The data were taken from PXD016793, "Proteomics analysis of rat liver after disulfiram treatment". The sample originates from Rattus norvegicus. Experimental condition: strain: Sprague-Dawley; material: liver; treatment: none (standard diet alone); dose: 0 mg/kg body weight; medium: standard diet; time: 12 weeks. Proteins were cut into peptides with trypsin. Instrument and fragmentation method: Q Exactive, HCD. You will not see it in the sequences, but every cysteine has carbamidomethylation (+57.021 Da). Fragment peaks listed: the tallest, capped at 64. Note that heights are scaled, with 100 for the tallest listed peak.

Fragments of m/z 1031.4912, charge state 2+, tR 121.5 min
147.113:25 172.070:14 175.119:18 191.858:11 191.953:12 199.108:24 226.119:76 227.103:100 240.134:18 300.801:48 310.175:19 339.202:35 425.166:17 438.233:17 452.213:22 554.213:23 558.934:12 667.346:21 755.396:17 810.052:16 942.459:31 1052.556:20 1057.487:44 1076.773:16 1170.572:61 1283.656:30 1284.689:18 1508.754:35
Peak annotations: 147.113 y(1), 199.108 internal-EP-28, 226.119 internal-PQ, 227.103 internal-EP, 310.175 y(2), 339.202 internal-PQI, 425.166 b(4), 438.233 y(3), 452.213 internal-PEPQ, 554.213 b(5), 667.346 y(5), 942.459 y(7), 1057.487 y(8), 1170.572 y(9), 1283.656 y(10), 1508.754 y(12)
Putative IDs:
- [Gln->pyro-Glu]-QSEPEPQILDFQTQQYK	near certain
PTMs: cyclisation to pyroglutamate on the N-terminus; Mass error: -0.6 ppm; Matched intensity: 72%; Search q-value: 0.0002; Taxon: Rattus norvegicus; Residues whose order the peaks leave open: Q1-P4, P6-Q7, F11-Q12, T13-Q14